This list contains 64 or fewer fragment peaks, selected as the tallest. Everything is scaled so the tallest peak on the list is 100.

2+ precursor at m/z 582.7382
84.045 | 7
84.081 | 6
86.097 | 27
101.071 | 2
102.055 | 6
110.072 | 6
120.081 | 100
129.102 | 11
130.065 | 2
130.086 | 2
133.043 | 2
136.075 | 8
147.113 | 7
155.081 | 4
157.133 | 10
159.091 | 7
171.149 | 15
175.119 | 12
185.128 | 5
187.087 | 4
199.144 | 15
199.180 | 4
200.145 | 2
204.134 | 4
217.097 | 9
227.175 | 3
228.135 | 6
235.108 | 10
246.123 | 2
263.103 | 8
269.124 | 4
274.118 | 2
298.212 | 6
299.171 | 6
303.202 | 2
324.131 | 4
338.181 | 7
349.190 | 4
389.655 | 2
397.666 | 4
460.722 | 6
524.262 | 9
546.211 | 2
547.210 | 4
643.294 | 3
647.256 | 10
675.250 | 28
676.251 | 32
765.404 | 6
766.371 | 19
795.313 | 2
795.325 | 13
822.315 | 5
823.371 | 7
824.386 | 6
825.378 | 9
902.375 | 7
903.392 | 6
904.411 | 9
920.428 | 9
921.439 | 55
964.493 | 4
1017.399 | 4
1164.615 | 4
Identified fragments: K-NH3 immonium (84.081) | F immonium (120.081) | y1-H2O (129.102) | y1-NH3 (130.086) | Y immonium (136.075) | y1 (147.113) | a2 (235.108) | b2 (263.103) | y3 (349.190) | y5 (643.294) | y8 (902.375) | y9 (1017.399)
Proposed peptides:
* FDSGDYMMAK - likely
Precursor neutral mass: 1163.462 Da

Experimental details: Sampled organism(s): Nematostella vectensis. Proteins were digested with trypsin. Acquisition was done on Q Exactive. Peaks come from MaxQuant's processed lists, in which most multiply charged fragments are given as 1+.